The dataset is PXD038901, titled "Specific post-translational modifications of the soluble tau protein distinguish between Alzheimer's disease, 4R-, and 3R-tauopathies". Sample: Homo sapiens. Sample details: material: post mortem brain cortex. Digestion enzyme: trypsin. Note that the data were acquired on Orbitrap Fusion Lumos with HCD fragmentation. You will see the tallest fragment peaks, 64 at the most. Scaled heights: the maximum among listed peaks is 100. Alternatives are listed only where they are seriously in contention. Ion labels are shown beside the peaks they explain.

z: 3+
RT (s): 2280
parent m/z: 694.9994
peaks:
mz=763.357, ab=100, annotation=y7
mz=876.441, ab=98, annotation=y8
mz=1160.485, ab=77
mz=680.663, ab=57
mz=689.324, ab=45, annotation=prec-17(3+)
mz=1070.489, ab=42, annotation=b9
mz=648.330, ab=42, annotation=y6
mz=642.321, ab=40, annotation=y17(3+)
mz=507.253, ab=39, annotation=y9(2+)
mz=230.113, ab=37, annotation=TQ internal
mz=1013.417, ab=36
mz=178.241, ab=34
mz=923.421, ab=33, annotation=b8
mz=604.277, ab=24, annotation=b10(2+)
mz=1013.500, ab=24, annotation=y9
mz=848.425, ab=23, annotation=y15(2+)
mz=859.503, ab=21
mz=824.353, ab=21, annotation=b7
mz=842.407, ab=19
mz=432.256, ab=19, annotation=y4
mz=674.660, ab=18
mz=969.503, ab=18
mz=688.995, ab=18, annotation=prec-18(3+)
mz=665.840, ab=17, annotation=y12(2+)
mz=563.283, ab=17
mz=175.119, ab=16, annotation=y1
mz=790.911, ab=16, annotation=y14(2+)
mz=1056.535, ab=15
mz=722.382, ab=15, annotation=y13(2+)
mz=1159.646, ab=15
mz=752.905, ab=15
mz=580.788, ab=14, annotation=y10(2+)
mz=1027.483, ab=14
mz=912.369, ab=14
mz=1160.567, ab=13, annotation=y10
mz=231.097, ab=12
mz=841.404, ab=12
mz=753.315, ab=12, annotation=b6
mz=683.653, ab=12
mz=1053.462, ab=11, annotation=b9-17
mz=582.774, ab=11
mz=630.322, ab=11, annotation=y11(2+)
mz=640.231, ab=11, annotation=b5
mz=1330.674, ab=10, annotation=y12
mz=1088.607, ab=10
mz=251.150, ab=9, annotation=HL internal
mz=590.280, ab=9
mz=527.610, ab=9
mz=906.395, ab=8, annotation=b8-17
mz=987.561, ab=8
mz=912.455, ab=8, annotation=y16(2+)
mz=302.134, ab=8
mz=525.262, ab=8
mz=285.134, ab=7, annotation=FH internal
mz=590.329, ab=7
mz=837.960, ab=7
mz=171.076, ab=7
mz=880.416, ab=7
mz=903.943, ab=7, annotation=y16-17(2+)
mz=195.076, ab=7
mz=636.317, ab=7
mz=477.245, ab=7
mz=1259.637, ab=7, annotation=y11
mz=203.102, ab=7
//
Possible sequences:
1) (+43.01)-DTQDHLAVFHLDSEASVR 30%
Observed mass: 2081.976 Da